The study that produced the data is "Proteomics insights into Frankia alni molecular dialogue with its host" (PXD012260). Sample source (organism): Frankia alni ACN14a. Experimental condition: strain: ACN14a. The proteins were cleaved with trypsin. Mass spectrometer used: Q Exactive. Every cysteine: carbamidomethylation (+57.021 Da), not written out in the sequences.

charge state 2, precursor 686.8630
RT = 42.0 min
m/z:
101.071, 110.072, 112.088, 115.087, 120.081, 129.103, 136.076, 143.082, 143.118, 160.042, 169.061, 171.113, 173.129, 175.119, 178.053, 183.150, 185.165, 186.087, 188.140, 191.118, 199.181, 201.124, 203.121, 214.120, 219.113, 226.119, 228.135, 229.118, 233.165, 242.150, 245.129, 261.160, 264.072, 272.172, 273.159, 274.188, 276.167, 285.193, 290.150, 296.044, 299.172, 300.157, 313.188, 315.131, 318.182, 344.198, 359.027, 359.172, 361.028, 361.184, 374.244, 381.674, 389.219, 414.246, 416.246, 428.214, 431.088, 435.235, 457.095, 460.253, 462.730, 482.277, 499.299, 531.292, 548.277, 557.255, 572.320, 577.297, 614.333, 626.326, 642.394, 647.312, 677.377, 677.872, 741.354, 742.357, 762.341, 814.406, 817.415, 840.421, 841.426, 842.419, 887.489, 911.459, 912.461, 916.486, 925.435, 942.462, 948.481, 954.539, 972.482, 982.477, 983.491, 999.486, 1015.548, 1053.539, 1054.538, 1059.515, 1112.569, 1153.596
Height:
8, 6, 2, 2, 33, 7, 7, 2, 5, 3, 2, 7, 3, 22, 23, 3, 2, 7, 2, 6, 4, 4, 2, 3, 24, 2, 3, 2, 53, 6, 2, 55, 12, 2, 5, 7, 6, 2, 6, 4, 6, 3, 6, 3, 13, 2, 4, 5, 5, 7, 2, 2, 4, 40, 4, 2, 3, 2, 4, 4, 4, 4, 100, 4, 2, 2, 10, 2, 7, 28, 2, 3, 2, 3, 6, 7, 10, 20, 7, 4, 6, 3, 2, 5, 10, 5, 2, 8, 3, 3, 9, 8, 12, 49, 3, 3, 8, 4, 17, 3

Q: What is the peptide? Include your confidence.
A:
* FLIGQEADPQVR (99%)

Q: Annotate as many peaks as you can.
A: imm. Q at 101.071, imm. R-NH3 at 112.088, imm. F at 120.081, int. IG-CO at 143.118, int. IG at 171.113, y1 at 175.119, int. GQ at 186.087, int. PQ at 226.119, int. QV at 228.135, a2 at 233.165, b2 at 261.160, y2 at 274.188, int. IGQ at 299.172, int. GQE at 315.131, b3 at 374.244, int. IGQE at 428.214, y8-H2O^2+ at 462.730, y4-NH3 at 482.277, y4 at 499.299, y10-NH3^2+ at 548.277, y7 at 814.406, y8-NH3 at 925.435, y8 at 942.462, y9 at 999.486, y10 at 1112.569
Probably mixed in: MVQVVGLAGAGDTR/2 at m/z 687.36, with y2 at 276.167, b6 at 614.333, y7 at 647.312, y9 at 817.415, y10 at 916.486, y11 at 1015.548